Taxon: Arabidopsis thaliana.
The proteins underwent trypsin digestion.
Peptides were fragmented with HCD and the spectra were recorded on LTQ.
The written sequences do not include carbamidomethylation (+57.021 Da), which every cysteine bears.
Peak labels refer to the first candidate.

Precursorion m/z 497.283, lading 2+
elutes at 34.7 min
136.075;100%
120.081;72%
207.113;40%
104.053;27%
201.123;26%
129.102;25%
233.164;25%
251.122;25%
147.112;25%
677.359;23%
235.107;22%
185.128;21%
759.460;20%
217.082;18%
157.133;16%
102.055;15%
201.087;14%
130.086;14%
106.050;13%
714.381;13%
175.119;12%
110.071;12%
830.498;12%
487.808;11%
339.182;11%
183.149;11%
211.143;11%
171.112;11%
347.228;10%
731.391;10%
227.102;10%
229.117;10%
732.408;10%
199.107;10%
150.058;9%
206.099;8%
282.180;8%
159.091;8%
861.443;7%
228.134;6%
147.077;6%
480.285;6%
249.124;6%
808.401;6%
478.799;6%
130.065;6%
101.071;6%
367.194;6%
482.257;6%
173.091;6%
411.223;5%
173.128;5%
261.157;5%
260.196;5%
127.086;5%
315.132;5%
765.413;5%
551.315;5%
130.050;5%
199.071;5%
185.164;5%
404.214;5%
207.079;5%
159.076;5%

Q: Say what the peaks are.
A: 129.102 = y1-H2O, 130.086 = y1-NH3, 136.075 = imm Y, 147.112 = y1, 207.113 = a2, 235.107 = b2, 260.196 = y2, 347.228 = y3, 759.460 = y7, 830.498 = y8

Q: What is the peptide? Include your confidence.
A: YAADILSIK (confidence 99%)

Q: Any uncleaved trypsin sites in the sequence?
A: No missed cleavages.

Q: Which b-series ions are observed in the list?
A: b2.

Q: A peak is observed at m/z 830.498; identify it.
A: Peak at m/z 830.498, assigned y8: the last 8 residues (AADILSIK), charge 1+.

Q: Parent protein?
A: Serine racemase (SR, Q2PGG3), residues 8 to 16; the same sequence is also encoded elsewhere (other genes: 2).